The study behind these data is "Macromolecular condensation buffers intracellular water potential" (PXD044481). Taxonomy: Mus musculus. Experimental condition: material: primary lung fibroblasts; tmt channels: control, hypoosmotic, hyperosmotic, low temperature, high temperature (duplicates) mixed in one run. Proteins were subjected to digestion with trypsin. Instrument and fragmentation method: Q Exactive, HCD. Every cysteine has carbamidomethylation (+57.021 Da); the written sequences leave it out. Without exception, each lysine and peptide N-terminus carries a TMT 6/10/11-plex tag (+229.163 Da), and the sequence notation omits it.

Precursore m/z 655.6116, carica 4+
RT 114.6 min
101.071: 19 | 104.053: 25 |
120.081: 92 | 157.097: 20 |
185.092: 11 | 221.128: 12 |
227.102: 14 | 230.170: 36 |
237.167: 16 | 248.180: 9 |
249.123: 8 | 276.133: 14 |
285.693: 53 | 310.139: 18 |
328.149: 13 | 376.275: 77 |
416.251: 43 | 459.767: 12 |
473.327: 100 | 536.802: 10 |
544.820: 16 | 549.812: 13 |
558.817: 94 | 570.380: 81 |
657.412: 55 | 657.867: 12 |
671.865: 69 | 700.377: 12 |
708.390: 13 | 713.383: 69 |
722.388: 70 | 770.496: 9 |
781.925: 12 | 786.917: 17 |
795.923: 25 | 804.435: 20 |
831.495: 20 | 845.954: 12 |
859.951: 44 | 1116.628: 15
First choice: EKDSPTPETFQMLSPPK (secure, 99%)
PTMs: only the fixed ones | Formula: C109[13C]12H194N23[15N]3O35S | Calculated monoisotopic mass: 2618.4234 Da | Precursor mass error: -2.3 ppm | Matched intensity: 91% | Cleavages seen: 12 of 16 | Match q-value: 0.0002 | Protein: procollagen-lysine 5-dioxygenase (Plod2, E9Q718) | Protein positions: 505-521 | Order not shown by the fragments: E1-D3, P5-T6, P7-E8
Peak assignments: 473.327 is y2, 558.817 is b6²⁺, 120.081 is immonium F, 570.380 is y3, 376.275 is y1, 722.388 is b9²⁺, 713.383 is b9-H2O²⁺, 671.865 is b8²⁺, 657.412 is y4, 285.693 is y3²⁺, 859.951 is b11²⁺, 416.251 is b3²⁺, 230.170 is cleaved tag, 104.053 is immonium M, 795.923 is b10²⁺, 157.097 is internal-SP-CO, 831.495 is b3, 101.071 is immonium Q, 310.139 is internal-TPE-H2O, 786.917 is b10-H2O²⁺, 237.167 is y2²⁺, 1116.628 is b6, 276.133 is internal-FQ, 227.102 is internal-PE, 328.149 is internal-TPE, 549.812 is b6-H2O²⁺, 221.128 is internal-TF-CO, 459.767 is b4²⁺, 185.092 is internal-SP, 770.496 is y5, 249.123 is internal-TF